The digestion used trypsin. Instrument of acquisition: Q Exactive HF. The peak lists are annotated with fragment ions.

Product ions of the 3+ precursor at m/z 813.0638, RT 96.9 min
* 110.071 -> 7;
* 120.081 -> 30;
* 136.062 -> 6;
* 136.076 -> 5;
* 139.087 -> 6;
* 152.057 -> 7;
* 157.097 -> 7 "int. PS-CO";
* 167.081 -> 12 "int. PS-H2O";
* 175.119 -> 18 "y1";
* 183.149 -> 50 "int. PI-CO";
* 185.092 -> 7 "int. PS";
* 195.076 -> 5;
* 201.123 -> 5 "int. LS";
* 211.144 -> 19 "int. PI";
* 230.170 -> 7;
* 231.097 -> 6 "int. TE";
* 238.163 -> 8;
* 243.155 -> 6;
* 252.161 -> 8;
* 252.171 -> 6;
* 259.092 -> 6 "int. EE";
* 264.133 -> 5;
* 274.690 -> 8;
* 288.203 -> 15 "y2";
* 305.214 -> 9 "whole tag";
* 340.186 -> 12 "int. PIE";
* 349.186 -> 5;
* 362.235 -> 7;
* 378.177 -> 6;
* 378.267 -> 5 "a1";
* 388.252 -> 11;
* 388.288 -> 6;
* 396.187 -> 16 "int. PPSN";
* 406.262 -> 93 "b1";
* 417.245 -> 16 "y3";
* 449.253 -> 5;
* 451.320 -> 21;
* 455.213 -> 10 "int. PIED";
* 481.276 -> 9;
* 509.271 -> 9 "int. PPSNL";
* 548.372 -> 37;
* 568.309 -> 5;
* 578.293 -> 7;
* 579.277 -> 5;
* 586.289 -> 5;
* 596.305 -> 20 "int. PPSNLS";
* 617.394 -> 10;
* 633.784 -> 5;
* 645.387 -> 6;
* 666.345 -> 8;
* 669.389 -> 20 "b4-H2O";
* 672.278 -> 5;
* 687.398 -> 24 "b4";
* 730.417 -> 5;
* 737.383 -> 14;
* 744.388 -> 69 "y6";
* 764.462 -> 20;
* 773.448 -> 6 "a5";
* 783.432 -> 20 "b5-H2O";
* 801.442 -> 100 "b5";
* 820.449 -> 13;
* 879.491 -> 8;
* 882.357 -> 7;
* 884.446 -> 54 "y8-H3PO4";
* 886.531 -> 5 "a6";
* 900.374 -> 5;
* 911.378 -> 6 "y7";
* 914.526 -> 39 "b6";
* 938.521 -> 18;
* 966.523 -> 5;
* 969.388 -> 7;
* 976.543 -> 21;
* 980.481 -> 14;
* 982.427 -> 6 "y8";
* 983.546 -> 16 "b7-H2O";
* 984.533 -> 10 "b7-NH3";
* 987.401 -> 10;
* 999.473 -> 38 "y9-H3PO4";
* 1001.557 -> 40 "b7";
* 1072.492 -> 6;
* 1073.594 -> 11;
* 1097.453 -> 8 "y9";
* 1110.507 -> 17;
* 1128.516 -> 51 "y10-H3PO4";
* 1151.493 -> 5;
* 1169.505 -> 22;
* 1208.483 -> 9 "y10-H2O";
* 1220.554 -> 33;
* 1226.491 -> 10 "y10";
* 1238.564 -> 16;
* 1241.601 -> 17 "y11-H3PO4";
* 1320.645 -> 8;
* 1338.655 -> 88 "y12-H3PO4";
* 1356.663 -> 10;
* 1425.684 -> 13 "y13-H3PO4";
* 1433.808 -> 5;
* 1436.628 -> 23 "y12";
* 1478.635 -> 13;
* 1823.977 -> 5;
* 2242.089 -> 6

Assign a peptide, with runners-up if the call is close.
1. (tmtpro)-TPPSNLSPIEDAS(ph)PTEELR (99%)

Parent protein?
Protein piccolo (Pclo, Q9JKS6), residues 1772 to 1790 (not unique: other genes encoding it, 1).

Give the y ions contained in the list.
y1, y2, y3, y6, y7, y8, y9, y10 and y12.